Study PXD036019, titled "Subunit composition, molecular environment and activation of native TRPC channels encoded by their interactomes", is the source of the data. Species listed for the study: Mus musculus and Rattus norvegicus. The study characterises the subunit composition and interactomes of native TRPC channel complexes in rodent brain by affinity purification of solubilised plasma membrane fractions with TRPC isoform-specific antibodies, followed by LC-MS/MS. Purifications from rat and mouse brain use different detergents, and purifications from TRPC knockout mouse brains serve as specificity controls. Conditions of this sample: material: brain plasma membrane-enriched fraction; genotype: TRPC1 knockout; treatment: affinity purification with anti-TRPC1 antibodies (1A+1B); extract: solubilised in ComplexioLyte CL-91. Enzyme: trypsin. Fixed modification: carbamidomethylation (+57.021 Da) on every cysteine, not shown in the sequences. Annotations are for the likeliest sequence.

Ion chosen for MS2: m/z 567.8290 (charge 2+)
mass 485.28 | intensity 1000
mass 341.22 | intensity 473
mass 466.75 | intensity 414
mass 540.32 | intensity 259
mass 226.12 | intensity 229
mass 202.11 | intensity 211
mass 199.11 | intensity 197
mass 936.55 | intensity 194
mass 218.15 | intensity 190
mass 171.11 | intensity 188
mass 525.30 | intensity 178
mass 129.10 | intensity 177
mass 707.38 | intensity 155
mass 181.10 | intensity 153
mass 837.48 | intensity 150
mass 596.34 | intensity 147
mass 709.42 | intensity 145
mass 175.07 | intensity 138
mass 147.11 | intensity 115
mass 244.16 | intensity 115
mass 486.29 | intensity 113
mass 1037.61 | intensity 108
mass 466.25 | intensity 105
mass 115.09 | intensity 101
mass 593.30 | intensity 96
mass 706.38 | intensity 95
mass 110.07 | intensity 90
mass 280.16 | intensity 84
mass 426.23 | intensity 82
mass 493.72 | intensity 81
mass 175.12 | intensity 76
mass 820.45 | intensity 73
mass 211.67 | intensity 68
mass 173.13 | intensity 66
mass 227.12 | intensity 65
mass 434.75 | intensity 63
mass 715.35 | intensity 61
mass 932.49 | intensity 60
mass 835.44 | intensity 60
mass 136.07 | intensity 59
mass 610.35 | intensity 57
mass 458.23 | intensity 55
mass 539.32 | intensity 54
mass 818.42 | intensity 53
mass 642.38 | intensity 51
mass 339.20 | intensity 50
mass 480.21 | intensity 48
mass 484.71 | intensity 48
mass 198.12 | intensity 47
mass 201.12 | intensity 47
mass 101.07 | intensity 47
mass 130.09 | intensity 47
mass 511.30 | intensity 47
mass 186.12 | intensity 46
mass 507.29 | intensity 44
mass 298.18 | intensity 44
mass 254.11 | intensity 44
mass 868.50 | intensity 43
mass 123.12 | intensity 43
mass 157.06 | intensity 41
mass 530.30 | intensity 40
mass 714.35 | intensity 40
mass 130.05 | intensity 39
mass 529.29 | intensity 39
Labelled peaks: 101.07 is imm Q, 129.10 is y1-18, 130.09 is y1-17, 147.11 is y1, 171.11 is a2, 181.10 is b2-18, 199.11 is b2, 244.16 is y2, 280.16 is b3-18, 298.18 is b3, 341.22 is y3, 426.23 is b4, 507.29 is y5-18, 525.30 is y5, 539.32 is b5, 596.34 is y6, 610.35 is b6, 709.42 is y7, 820.45 is y8-17, 837.48 is y8, 936.55 is y9, 1037.61 is y10
Best candidate: PTVQLAPSPPK [almost certain]
Elemental formula: C52H87N13O15 | Calculated monoisotopic mass: 1133.6445 Da | Share of listed intensity explained: 38% | Neutral mass: 1133.643 Da | Cleavage: one end was not made by the enzyme